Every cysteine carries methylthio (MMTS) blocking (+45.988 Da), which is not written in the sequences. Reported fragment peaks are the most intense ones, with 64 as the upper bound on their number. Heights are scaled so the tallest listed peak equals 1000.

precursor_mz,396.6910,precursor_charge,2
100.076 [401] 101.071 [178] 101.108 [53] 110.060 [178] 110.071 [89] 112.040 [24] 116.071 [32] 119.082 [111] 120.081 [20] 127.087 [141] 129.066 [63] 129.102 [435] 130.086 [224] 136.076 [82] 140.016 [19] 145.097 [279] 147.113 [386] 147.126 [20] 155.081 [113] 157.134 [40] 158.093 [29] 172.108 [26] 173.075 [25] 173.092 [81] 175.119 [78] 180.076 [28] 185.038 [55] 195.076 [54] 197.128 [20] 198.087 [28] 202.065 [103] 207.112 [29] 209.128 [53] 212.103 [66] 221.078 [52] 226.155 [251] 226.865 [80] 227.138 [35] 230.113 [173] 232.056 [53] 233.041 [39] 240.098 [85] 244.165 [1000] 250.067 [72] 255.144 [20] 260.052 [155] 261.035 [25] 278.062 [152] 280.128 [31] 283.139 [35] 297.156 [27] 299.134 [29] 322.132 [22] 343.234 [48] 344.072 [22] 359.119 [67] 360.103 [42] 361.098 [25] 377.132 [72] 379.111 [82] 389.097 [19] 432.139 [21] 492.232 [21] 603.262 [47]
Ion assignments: 147.11 (y1), 244.17 (y2), 343.23 (y3), 492.23 (y4), 173.09 (b2), 129.10 (y1-18), 130.09 (y1-17), 226.16 (y2-18), 227.14 (y2-17), 603.26 (y5-17), 155.08 (b2-18), 283.14 (b3-18), 432.14 (b4-18), 145.10 (a2), 361.10 (internal TQC-18), 377.13 (internal QCV), 379.11 (internal TQC), 101.07 (imm(Q)), 101.11 (imm(K))
Candidate: ATQCVPK (fairly high, 95%)
Elemental formula: C32H57N9O10S2; Monoisotopic mass: 791.3670 Da; Precursor mass error: +0.6 ppm; Matched intensity: 53%; Cleavages seen: 5 of 6; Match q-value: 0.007; From protein: GrpE protein homolog 1, mitochondrial (GRPEL1, Q9HAV7); Measured neutral mass: 791.367 Da

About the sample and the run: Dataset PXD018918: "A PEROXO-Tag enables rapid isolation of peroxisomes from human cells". Derived from Homo sapiens. Sample conditions: strain: HEK293T; material: whole-cell lysate; extract: none (whole-cell digest); pool: Control-PEROXO and HA-PEROXO cells combined, high pH fractionated. Proteins were cut into peptides with trypsin. Measurements were performed with Q Exactive HF-X as the instrument.